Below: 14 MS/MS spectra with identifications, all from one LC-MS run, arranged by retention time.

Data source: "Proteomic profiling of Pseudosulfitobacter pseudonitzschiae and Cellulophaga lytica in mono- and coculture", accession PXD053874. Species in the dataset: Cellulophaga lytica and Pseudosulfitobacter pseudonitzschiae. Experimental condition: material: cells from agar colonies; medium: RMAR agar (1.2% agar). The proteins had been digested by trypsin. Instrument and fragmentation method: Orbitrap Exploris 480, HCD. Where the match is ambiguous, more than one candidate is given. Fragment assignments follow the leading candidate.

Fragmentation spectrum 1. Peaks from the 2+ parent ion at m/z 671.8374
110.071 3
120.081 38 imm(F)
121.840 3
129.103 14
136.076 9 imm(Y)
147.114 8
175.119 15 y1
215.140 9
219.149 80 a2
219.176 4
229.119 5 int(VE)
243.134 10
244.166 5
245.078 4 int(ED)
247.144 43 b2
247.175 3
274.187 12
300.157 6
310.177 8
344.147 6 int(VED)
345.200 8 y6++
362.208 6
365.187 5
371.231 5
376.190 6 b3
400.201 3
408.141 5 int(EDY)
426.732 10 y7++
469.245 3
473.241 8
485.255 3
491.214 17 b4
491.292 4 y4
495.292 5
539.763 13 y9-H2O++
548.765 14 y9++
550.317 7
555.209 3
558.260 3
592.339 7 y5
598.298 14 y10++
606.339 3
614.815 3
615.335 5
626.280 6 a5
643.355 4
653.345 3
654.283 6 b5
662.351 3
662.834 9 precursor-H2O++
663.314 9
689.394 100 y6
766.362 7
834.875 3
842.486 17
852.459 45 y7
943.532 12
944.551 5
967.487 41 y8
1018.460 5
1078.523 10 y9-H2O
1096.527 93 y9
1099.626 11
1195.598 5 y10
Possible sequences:
#1 FVEDYPTSTKR	99%

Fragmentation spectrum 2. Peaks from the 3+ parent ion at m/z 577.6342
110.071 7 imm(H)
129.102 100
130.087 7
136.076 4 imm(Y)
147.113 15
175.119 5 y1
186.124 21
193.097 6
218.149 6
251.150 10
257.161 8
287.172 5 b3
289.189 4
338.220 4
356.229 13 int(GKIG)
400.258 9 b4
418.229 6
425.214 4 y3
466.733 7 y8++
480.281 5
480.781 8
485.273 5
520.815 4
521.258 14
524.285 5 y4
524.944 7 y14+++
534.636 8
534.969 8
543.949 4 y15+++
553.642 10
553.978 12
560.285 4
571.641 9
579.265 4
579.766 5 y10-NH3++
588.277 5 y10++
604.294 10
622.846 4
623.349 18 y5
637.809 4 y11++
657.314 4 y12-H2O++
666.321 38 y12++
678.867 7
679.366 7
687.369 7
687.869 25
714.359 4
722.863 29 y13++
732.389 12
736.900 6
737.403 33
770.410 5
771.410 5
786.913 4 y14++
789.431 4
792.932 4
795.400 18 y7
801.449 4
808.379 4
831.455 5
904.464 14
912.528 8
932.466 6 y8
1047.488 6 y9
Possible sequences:
#1 TGKIGVQDHGDVVSYR	99%

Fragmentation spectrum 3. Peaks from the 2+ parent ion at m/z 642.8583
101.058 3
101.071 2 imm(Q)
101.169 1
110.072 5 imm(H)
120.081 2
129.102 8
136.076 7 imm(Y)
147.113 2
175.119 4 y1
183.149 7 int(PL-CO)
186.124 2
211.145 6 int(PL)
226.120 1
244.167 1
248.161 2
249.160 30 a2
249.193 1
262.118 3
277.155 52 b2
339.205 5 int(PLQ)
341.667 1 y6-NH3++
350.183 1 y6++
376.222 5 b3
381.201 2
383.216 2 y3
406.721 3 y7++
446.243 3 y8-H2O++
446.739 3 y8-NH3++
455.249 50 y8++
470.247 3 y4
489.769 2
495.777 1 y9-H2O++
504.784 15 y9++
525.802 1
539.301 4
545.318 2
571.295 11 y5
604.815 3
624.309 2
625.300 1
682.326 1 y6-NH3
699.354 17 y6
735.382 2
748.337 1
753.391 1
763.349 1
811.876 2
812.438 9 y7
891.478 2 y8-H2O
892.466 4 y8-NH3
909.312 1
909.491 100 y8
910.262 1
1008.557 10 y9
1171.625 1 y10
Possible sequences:
#1 LYVPLQTSAHR	99%

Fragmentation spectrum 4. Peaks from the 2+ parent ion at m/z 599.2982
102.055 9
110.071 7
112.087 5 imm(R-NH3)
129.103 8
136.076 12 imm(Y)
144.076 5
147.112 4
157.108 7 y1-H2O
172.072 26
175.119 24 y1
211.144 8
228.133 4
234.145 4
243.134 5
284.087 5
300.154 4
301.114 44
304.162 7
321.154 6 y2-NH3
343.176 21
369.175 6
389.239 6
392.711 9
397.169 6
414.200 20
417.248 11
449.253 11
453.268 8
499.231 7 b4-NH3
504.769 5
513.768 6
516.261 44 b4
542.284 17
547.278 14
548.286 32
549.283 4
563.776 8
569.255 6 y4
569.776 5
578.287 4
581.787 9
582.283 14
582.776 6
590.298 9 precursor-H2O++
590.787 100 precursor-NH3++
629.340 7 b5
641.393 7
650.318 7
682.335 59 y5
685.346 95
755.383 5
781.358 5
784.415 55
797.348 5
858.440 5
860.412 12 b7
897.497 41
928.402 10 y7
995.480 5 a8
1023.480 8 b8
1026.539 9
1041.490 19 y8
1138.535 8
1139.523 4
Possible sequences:
#1 RLMDIGC[+71.0371]YR	85%
Looks chimeric with: NGELVHMIER (2+, m/z 599.31): b2 172.072, b3 301.114, y2 304.162, b4 414.200, y3 417.248, y4 548.286, y5 685.346, y6 784.415, y7 897.497, y8 1026.539

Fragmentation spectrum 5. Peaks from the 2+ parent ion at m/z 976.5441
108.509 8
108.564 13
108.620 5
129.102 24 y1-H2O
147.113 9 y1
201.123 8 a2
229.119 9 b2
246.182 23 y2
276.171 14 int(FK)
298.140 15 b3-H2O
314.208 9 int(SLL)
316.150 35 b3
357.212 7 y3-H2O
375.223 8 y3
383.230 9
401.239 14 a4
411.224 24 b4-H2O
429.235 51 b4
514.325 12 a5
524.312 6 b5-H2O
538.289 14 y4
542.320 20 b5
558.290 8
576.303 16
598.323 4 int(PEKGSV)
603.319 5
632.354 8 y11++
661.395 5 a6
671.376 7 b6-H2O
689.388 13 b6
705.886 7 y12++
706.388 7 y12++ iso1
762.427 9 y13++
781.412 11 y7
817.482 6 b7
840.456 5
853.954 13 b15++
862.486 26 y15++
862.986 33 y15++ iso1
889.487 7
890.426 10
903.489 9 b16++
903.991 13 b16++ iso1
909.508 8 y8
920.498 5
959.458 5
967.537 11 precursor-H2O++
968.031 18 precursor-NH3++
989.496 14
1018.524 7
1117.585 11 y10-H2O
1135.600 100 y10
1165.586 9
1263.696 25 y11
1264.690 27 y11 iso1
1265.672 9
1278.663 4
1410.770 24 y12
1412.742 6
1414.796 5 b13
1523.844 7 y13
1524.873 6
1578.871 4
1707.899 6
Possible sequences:
#1 IDSLLFKPEKGSVYEVK	99%

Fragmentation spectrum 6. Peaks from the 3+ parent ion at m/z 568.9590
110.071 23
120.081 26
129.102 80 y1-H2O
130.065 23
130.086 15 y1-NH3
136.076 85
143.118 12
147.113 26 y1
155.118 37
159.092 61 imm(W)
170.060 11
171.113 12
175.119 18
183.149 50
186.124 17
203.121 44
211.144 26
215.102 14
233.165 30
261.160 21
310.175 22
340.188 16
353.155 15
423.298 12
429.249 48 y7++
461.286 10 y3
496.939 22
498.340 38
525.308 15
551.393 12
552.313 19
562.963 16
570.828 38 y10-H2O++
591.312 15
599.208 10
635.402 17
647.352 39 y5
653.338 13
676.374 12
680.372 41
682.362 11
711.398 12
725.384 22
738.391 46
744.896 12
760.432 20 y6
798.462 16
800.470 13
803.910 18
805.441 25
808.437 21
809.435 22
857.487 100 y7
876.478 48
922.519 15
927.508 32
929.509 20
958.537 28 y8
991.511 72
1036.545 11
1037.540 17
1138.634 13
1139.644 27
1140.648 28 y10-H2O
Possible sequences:
#1 WSDASSITPIADKWK	90%

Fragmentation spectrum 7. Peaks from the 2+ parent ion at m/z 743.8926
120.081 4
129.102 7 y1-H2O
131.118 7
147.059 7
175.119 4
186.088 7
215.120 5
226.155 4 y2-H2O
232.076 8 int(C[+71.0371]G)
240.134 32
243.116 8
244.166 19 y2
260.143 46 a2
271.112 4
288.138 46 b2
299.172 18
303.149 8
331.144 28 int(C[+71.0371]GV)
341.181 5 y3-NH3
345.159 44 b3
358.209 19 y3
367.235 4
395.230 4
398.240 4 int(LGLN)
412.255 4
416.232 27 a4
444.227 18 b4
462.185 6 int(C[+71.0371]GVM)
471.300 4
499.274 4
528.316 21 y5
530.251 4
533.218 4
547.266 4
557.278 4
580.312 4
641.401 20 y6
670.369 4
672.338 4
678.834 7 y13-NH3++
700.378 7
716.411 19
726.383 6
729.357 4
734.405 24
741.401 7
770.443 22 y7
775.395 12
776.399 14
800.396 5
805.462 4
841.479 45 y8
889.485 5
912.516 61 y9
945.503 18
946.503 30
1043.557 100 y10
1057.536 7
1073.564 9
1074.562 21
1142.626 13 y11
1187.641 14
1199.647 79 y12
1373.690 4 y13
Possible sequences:
#1 LC[+71.0371]GVMAAELGLNPK	90%

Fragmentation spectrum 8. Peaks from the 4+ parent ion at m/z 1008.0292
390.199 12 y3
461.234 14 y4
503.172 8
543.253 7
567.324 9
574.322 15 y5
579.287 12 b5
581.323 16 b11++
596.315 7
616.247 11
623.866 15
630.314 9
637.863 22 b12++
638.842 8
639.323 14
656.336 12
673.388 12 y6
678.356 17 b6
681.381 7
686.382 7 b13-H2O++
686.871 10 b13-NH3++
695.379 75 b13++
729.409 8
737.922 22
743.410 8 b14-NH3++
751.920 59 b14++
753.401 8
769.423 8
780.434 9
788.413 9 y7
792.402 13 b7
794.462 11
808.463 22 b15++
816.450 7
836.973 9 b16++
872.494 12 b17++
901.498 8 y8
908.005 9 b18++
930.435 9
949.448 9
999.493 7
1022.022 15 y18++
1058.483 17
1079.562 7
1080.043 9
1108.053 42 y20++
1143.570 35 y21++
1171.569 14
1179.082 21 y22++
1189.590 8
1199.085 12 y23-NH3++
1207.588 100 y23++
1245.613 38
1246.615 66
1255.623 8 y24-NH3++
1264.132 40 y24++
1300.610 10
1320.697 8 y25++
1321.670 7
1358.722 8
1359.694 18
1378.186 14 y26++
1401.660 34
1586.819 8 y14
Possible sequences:
#1 VVNHEVNKAGLIDILGAAGDTNIQGEDQQKLDVLANEK	99%

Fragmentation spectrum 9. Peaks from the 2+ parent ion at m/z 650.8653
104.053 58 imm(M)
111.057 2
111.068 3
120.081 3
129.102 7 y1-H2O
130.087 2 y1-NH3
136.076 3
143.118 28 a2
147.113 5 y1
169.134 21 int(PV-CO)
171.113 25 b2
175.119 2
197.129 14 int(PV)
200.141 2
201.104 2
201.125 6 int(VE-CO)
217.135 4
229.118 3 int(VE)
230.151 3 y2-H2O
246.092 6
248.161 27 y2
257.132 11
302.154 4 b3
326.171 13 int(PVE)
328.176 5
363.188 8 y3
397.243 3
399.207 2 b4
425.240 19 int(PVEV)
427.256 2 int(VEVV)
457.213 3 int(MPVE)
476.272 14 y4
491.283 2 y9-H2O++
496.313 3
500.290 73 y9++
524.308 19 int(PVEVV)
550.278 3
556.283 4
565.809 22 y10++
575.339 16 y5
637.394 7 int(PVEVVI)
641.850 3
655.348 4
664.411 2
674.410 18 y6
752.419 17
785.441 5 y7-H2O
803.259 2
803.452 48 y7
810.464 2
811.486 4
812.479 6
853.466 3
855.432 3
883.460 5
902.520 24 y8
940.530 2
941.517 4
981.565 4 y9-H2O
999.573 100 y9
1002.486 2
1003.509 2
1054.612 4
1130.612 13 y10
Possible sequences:
#1 GIMPVEVVIDTK	99%

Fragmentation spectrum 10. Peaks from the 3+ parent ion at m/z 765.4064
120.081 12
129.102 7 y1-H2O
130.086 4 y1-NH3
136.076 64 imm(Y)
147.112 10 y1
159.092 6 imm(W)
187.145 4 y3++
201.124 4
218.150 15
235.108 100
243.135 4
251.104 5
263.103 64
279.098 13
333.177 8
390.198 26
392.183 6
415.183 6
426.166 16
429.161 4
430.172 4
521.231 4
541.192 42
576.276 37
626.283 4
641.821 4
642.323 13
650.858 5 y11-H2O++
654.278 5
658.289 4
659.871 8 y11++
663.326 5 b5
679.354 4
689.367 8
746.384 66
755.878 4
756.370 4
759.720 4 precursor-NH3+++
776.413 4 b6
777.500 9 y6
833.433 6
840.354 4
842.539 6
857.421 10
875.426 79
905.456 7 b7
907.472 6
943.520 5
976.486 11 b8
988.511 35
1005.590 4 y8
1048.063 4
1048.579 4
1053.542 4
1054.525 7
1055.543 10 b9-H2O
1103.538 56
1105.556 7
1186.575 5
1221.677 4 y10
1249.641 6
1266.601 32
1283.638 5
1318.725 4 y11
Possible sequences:
#1 KANYWLEAPDTDLYQLIIK	99%
Looks chimeric with: DFYDIEGLWGDAK (2+, m/z 764.85): y2 218.150, b2 263.103, y3 333.177, y4 390.198, b3 426.166, b4 541.192, y5 576.276, b5 654.278, y6 689.367, y7 746.384, y8 875.426, y9 988.511, y10 1103.538, y11 1266.601

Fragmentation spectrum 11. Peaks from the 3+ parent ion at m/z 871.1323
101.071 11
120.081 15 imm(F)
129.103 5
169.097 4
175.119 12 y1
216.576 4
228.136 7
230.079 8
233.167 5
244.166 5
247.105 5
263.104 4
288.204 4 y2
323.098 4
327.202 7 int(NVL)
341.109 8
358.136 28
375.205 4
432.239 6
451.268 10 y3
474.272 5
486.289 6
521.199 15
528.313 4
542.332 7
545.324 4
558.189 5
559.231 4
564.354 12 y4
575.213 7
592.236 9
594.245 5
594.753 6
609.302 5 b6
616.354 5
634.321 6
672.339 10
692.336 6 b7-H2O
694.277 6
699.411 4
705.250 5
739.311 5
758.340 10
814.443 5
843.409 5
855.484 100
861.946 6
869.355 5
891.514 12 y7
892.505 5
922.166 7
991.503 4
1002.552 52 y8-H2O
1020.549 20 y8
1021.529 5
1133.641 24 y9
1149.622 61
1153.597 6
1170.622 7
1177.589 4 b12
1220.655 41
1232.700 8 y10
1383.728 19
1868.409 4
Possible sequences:
#1 IGAFGYTPALEGTTVLENNVLYLR	90%
Looks chimeric with: DNQYAFFPAAALAWR (2+, m/z 870.93): b2 230.079, b3 358.136, y3 432.239, b4 521.199, y4 545.324, b5 592.236, y5 616.354, b6 739.311, y8 855.484, y10 1149.622, y11 1220.655, y12 1383.728

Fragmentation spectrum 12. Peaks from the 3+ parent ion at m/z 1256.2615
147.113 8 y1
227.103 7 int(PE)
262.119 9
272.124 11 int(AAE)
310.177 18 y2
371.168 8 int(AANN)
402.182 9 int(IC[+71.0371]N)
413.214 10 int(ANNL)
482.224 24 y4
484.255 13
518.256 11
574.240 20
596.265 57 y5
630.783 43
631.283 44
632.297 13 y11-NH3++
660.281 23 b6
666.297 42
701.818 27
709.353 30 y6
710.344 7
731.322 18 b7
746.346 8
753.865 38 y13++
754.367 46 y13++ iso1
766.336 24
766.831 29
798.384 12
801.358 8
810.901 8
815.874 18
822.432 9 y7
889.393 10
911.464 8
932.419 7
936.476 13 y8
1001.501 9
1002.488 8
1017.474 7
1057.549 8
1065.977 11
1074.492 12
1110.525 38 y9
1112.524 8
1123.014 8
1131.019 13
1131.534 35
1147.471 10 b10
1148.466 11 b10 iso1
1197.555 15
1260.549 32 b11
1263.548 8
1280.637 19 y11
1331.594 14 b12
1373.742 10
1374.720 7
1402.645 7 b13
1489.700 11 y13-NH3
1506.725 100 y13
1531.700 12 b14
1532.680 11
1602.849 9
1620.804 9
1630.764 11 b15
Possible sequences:
#1 TPMC[+71.0371]GVAC[+71.0371]QNIAAEVFAANNLPEGIC[+71.0371]NLINGDYK	85%

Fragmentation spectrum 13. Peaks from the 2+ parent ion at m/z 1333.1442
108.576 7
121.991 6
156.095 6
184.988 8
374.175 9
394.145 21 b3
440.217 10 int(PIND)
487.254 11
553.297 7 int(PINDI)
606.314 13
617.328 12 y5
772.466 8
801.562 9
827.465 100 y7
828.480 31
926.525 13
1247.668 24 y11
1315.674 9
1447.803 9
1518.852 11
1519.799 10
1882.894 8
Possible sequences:
#1 MFDLFNESYASLSSFVPINDIQK	90%

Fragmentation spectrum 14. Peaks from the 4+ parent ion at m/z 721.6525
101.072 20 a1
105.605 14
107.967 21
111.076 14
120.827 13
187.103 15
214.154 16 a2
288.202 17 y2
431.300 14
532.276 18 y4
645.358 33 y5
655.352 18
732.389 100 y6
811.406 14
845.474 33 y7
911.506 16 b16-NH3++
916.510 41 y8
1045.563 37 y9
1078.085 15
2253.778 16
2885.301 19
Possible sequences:
#1 QLQPIVDKIKAFEQSLEAISLDELR	90%